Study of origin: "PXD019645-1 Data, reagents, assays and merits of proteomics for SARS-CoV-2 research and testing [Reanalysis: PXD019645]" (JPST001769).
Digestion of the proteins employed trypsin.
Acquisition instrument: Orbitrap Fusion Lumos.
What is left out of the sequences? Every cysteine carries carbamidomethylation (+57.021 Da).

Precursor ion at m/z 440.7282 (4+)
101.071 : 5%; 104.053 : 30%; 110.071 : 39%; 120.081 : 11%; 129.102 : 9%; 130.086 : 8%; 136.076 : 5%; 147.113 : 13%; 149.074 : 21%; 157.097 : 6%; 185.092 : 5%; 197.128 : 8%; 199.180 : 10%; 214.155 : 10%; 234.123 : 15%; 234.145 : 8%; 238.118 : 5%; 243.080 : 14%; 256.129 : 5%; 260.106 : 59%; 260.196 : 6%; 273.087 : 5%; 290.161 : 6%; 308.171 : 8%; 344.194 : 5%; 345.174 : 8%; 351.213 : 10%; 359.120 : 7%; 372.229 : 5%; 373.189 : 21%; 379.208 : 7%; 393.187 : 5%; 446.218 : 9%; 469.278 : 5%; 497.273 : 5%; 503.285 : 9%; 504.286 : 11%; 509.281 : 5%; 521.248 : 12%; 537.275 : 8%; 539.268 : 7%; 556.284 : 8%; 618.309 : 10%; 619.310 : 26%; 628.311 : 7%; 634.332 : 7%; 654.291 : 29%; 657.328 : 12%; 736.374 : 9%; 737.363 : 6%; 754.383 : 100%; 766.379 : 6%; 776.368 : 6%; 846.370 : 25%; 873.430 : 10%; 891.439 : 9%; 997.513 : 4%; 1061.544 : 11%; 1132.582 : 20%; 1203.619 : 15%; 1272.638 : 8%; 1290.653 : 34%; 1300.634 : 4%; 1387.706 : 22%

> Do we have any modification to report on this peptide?
Modifications to report: none.

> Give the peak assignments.
147.113 is y1 | 234.145 is y2 | 556.284 is y5 | 657.328 is y6 | 754.383 is y7 | 891.439 is y8 | 1061.544 is y10 | 1132.582 is y11 | 1203.619 is y12 | 1290.653 is y13 | 1387.706 is y14 | 260.106 is b2 | 373.189 is b3 | 628.311 is b6 | 129.102 is y1-H2O | 130.086 is y1-NH3 | 344.194 is y3-H2O | 345.174 is y3-NH3 | 736.374 is y7-H2O | 737.363 is y7-NH3 | 873.430 is y8-H2O | 1272.638 is y13-H2O | 243.080 is b2-NH3 | 539.268 is b5-H2O | 157.097 is internal PS-CO | 185.092 is internal PS | 238.118 is internal PSA-H2O | 256.129 is internal PSA | 308.171 is internal GLH | 379.208 is internal AGLH | 393.187 is internal HPTG | 497.273 is internal PSAAGL | 521.248 is internal PTGHQ | 101.071 is imm Q | 104.053 is imm M | 110.071 is imm H

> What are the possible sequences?
* MQLPSAAGLHPTGHQSK [99%]

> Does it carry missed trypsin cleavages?
Zero missed sites.

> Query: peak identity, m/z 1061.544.
That peak, m/z 1061.544, is y10: the last 10 residues (GLHPTGHQSK), charge 1+.